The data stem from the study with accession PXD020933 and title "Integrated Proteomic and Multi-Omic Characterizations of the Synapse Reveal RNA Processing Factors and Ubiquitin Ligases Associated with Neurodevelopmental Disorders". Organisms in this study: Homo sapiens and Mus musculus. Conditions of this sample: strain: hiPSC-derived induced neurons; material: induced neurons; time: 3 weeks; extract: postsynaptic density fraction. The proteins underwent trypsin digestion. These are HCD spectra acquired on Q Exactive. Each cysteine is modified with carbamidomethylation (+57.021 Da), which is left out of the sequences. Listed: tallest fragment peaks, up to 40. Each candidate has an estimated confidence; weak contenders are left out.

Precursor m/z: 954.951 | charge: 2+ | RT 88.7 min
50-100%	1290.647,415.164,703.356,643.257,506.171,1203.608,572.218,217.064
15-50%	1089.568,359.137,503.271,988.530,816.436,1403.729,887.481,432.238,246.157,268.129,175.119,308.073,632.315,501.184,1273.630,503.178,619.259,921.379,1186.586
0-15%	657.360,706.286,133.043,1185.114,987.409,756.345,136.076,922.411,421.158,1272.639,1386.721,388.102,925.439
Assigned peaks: 175.119 = y1, 246.157 = y2, 432.238 = y3, 503.271 = y4, 632.315 = y5, 703.356 = y6, 816.436 = y7, 887.481 = y8, 988.530 = y9, 1089.568 = y10, 1203.608 = y11, 1290.647 = y12, 1403.729 = y13, 359.137 = b3, 506.171 = b4, 619.259 = b5, 706.286 = b6, 921.379 = b8, 1186.586 = y11-NH3, 1272.639 = y12-H2O, 1273.630 = y12-NH3, 1386.721 = y13-NH3, 308.073 = int. CM(+15.99), 421.158 = int. CM(+15.99)L, 133.043 = Imm-C(cam)
Peptide call: (+27.99)-AVCM(+15.99)LSNTTAIAEAWAR (leaning)
Observed mass: 1907.887 Da